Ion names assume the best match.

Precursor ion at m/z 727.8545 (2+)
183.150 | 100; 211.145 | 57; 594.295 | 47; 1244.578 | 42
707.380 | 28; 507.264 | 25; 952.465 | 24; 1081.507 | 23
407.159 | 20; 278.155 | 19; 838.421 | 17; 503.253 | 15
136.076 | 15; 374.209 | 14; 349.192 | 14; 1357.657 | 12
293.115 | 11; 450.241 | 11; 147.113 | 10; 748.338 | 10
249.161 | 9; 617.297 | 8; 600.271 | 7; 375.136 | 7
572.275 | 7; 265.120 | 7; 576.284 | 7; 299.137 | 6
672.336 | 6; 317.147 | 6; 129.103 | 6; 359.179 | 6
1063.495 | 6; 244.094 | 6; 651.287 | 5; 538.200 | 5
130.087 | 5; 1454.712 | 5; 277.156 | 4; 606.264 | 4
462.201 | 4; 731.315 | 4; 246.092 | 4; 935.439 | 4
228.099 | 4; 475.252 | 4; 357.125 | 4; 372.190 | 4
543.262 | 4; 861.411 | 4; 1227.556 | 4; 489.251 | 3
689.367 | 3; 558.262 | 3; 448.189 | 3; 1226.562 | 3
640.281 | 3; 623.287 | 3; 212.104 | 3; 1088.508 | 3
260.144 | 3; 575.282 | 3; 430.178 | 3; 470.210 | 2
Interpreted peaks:
y1 147.113
y2 278.155
y3 349.192
y4 450.241
y5 507.264
y6 594.295
y7 707.380
y8 838.421
y9 952.465
y10 1081.507
y11 1244.578
y12 1357.657
b2 211.145
b3 374.209
b4 503.253
b5 617.297
b6 748.338
y1-H2O 129.103
y1-NH3 130.087
y2-H2O 260.144
y5-H2O 489.251
y6-H2O 576.284
y7-H2O 689.367
y9-NH3 935.439
y10-H2O 1063.495
y11-H2O 1226.562
y11-NH3 1227.556
b5-NH3 600.271
b6-NH3 731.315
b10-H2O 1088.508
a2 183.150
precursor 1454.712
int(EN) 244.094
int(NM) 246.092
int(LY-CO) 249.161
int(YE-CO) 265.120
int(LY) 277.156
int(YE) 293.115
int(SGTA) 317.147
int(ENM-H2O) 357.125
int(NML) 359.179
int(ENM) 375.136
int(YEN) 407.159
int(YENM) 538.200
Imm-Y 136.076
Rank 1: PLYENMLSGTAMK
Estimated confidence: 0.99
Mods: none; Molecular formula: C63H103N15O20S2; Calculated monoisotopic mass: 1453.6945 Da; Precursor error: -0.1 ppm; Backbone bonds with an ion: 12 of 12; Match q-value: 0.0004; Protein match: Cytosol aminopeptidase (g.23098, A0A1B6G7K8); Protein positions: 320-332; Observed mass: 1453.694 Da; Termini: one end was not made by the enzyme

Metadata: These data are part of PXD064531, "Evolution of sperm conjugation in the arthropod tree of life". The sample: organism: Cuerna striata; material: spermatostyles (pooled from several males); extract: SDS-PAGE gel slice, in-gel tryptic digest; fraction: gel slice 3. The digest was prepared with trypsin. The data come from Orbitrap Fusion Lumos.